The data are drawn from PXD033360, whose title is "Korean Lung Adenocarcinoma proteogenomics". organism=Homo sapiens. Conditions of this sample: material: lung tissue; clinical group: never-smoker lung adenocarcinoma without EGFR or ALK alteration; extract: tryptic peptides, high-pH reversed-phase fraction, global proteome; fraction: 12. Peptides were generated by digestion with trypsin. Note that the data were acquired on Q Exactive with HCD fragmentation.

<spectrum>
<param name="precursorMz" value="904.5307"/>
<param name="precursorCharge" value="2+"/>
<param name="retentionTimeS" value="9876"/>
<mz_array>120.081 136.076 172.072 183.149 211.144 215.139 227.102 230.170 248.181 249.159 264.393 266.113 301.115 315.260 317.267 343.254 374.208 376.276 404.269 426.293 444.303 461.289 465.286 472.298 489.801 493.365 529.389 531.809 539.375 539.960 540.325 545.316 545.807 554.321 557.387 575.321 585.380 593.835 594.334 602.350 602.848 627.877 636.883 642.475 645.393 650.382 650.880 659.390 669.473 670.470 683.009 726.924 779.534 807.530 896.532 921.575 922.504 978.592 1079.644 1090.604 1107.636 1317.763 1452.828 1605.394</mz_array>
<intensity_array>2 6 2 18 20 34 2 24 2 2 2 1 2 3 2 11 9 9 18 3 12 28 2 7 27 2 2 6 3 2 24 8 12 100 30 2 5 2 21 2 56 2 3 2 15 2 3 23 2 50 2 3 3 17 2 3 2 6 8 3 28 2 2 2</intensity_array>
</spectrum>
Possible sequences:
1. (+229.16)-LTLLHNGEPLYIPV (confidence 0.99)
Formula: C83[13C]4H139N18[15N]O22
Theoretical neutral mass: 1807.0447 Da
Precursor mass error: +1.2 ppm
Intensity explained: 78%
Bonds covered: 11 of 13
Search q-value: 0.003
Order taken from the database: Y11-I12, P13-V14
Ions assigned: 136.08 = immonium Y; 172.07 = int NG; 183.15 = int PL-CO; 211.14 = int PL; 215.14 = y2; 227.10 = int EP; 230.17 = intact tag; 301.12 = int NGE; 315.26 = a1; 343.25 = b1; 374.21 = int PLY; 426.29 = b2-H2O; 444.30 = b2; 489.80 = b7^2+; 529.39 = a3; 539.38 = b3-H2O; 545.32 = b8-H2O^2+; 545.81 = b8-NH3^2+; 554.32 = b8^2+; 557.39 = b3; 594.33 = b9-NH3^2+; 602.85 = b9^2+; 642.48 = a4; 650.38 = b10-H2O^2+; 650.88 = b10-NH3^2+; 659.39 = b10^2+; 670.47 = b4; 779.53 = a5; 807.53 = b5; 921.58 = b6; 978.59 = b7; 1079.64 = a8; 1090.60 = b8-NH3; 1107.64 = b8; 1317.76 = b10